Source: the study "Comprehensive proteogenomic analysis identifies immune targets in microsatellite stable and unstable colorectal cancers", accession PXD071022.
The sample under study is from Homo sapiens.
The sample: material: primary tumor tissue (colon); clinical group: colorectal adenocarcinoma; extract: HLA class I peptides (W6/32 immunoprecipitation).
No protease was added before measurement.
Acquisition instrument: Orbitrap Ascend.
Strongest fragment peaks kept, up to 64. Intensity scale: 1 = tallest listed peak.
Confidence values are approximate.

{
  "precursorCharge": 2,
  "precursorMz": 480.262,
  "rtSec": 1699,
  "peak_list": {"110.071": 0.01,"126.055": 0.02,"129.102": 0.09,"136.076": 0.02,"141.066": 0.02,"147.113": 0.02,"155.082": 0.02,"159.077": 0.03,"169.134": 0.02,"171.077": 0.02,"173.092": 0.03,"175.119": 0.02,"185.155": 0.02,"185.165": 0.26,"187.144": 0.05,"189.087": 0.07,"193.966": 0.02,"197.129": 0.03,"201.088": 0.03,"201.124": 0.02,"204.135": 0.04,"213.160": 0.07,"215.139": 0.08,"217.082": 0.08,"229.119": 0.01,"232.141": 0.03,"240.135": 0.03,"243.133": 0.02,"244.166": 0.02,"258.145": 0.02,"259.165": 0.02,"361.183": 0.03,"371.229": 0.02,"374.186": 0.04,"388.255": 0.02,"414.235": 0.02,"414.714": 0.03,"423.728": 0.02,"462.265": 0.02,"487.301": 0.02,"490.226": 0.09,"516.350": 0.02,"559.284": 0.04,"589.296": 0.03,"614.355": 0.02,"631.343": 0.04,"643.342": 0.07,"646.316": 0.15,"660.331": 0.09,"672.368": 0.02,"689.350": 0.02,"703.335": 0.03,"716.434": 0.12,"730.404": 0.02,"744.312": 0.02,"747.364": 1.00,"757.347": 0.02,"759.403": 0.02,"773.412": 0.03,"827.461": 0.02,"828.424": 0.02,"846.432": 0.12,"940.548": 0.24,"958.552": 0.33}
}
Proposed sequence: IVTGVEEGR (almost certain, 99%)
Mods: none
Matched intensity: 51%
Residues the ladder does not order: none
Explained peaks: y(1) at 175.119, y(2) at 232.141, y(3) at 361.183, y(4) at 490.226, y(5) at 589.296, y(6) at 646.316, y(7) at 747.364, y(7)^2 at 374.186, y(8) at 846.432, b(2) at 213.160, b(4) at 371.229, y(8)-H2O at 828.424, y(8)-H2O^2 at 414.714, a(2) at 185.165, int(TG-H2O) at 141.066, int(TG) at 159.077, int(VT) at 201.124, int(VE) at 229.119, int(VTG-H2O) at 240.135, int(VTG) at 258.145